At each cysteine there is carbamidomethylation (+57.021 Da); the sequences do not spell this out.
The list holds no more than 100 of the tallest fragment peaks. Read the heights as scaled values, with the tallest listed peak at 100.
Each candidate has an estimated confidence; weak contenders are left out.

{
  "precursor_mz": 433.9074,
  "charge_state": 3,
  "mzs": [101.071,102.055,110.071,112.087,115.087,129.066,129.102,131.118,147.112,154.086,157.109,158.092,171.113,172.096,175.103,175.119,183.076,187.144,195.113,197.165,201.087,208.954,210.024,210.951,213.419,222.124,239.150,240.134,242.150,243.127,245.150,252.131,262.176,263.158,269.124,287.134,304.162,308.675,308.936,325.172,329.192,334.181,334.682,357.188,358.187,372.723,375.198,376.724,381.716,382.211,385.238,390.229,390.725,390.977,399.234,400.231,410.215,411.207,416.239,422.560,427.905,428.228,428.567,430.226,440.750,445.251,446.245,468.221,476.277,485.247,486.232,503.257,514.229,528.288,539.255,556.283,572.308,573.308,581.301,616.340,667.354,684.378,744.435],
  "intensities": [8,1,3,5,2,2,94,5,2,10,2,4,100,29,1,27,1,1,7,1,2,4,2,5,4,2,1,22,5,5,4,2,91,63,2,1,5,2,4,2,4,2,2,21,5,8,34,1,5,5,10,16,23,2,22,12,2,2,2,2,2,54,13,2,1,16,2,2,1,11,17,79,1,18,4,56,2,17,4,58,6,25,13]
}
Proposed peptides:
#1 RAEAQKLQAER (99%)
Modified residues: none | Error: -3.9 ppm | Cleavages seen: 9 of 10 | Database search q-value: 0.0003 | Protein: LIM domain only 7 (Lmo7, A0AAQ4VMW3) | Species: Mus musculus | Order taken from the database: A2-E3
Interpreted peaks:
mz,ion
101.071,immonium Q
102.055,immonium E
112.087,immonium R-NH3
157.109,y1-H2O
158.092,y1-NH3
175.119,y1
183.076,internal AE-H2O
201.087,internal AE
242.150,internal LQ
243.127,y4-H2O++
252.131,y4++
287.134,y2-NH3
304.162,y2
308.675,y5++
329.192,a3
334.181,b6-NH3++
357.188,b3
372.723,y6++
375.198,y3
390.229,b7-H2O++
390.725,b7-NH3++
399.234,b7++
400.231,a4
410.215,b4-H2O
427.905,p-H2O+++
428.228,b4
485.247,y4-H2O
486.232,y4-NH3
503.257,y4
528.288,a5
539.255,b5-NH3
556.283,b5
572.308,y10++
616.340,y5
667.354,b6-NH3
684.378,b6
744.435,y6

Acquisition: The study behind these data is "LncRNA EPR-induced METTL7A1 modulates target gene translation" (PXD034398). Origin (species): Mus musculus. Digested with trypsin. Note that the instrument was Q Exactive.